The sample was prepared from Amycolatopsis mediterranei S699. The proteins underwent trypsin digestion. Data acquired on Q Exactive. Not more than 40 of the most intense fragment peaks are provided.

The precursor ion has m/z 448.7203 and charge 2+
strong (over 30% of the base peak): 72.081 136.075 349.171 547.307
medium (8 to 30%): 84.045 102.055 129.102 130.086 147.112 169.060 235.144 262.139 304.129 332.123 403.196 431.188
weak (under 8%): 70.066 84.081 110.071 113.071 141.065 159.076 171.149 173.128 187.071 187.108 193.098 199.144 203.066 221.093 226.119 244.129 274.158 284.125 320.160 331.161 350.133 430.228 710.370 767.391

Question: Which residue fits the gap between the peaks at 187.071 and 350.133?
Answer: The residue mass of tyrosine (Y) is 163.063, which matches the gap of 163.062.

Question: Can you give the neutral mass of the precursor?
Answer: 895.426 Da, calculated as (m/z − 1.00728) × 2.

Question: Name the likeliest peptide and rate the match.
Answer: EGYVVSDK
Match confidence: 0.99

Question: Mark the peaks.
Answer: 72.081 = Imm-V, 84.045 = Imm-E-18, 84.081 = Imm-K-17, 102.055 = a1, 129.102 = y1-18, 130.086 = y1-17, 136.075 = Imm-Y, 147.112 = y1, 159.076 = a2, 169.060 = b2-18, 171.149 = int. VV-28, 187.071 = b2, 187.108 = int. VS, 193.098 = int. GY-28, 199.144 = int. VV, 203.066 = int. SD, 221.093 = int. GY, 244.129 = y2-18, 262.139 = y2, 274.158 = y5(2+), 320.160 = int. GYV, 331.161 = y3-18, 332.123 = b3-18, 349.171 = y3, 350.133 = b3, 430.228 = y4-18, 431.188 = b4-18, 547.307 = y5, 710.370 = y6, 767.391 = y7